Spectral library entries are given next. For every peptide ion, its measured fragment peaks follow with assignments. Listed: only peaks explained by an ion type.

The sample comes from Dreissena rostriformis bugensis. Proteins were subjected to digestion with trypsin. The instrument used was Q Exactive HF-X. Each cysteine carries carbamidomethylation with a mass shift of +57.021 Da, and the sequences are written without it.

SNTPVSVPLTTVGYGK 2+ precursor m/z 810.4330
129.102 266 y1-H2O
130.086 86 y1-NH3
136.075 223 immonium Y
147.113 163 y1
169.133 164 internal-PV-CO
197.128 167 internal-PV
202.082 346 b2
204.135 92 y2
216.098 67 internal-NT
266.149 146 internal-PVS-H2O
284.161 136 internal-PVS
303.130 112 b3
367.198 84 y3
383.230 78 internal-PVSV
424.219 165 y4
624.336 88 y6
725.381 102 y7
935.516 999 y9
1034.581 125 y10
1121.620 260 y11
1220.680 92 y12
1317.734 153 y13
How sure: very strong, 99%